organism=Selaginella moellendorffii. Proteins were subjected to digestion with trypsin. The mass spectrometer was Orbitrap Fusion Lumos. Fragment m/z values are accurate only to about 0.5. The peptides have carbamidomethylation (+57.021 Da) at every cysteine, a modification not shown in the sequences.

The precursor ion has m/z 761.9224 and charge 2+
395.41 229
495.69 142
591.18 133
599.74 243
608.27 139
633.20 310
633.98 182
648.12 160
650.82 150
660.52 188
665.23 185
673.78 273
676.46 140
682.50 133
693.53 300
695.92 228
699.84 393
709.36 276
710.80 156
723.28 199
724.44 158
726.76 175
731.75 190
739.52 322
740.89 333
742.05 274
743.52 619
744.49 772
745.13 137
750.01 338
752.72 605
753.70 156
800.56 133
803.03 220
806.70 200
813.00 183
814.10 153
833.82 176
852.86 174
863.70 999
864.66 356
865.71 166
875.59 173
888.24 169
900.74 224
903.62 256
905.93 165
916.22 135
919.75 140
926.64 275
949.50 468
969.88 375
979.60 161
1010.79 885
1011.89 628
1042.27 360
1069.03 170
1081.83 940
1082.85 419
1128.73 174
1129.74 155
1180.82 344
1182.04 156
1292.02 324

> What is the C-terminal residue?
R (arginine).

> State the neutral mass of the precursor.
Evaluating 2 × (m/z − 1.00728) gives 1521.830 Da.

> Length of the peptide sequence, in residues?
Number of residues: 15.

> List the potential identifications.
- TGALVAFGLNALYGR (99%)

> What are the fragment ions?
395.41 y3, 591.18 y11^2, 660.52 b7, 693.53 y6, 806.70 y7, 863.70 y8, 864.66 y8 iso1, 926.64 b10-H2O, 1010.79 y9, 1011.89 y9 iso1, 1081.83 y10, 1082.85 y10 iso1, 1128.73 b12, 1129.74 b12 iso1, 1180.82 y11, 1292.02 b13